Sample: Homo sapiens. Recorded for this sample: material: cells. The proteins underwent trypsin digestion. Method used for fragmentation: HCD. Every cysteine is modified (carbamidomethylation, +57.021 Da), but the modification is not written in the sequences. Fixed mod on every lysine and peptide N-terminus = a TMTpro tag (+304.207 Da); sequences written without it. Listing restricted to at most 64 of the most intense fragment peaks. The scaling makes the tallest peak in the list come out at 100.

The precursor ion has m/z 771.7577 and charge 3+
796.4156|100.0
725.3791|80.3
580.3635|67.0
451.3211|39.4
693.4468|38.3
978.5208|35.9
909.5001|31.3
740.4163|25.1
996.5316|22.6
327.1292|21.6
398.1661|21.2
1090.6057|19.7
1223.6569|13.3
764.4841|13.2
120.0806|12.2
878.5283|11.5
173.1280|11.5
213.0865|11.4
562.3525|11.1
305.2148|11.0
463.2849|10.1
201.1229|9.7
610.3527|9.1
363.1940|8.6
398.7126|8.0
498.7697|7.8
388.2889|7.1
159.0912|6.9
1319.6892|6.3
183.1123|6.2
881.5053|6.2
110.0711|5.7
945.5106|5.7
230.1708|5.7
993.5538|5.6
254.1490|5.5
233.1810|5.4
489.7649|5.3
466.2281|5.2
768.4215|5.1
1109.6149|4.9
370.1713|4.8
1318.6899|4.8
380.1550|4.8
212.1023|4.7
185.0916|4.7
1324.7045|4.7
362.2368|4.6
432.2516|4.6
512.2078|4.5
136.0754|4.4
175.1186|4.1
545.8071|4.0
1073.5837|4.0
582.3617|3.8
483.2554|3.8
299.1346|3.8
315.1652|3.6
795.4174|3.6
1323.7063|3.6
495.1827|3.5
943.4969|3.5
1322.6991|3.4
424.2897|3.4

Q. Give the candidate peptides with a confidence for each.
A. GTFDAISLNPDNAIEK, probability 99%

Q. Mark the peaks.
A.
imm F 120.08
int IS-CO 173.13
int IS-H2O 183.11
int PD-CO 185.09
int IS 201.12
int NP 212.10
int PD 213.09
intact tag 305.21
int SLN 315.17
int NPD 327.13
b1 362.24
int PDNA 398.17
y1 451.32
b2 463.28
y7++ 545.81
y2-H2O 562.35
y2 580.36
a3 582.36
b3 610.35
y3 693.45
b4 725.38
y4 764.48
a5 768.42
b5 796.42
y5 878.53
a6 881.51
b6 909.50
b7-H2O 978.52
y6 993.55
b7 996.53
y7-NH3 1073.58
y7 1090.61
b8 1109.61
b9 1223.66

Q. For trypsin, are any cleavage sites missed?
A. The peptide contains none.

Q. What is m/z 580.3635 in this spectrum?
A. It is y2 at m/z 580.3635: the last 2 residues (EK), charge 1+.

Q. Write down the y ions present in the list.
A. y1, y2, y3, y4, y5, y6 and y7.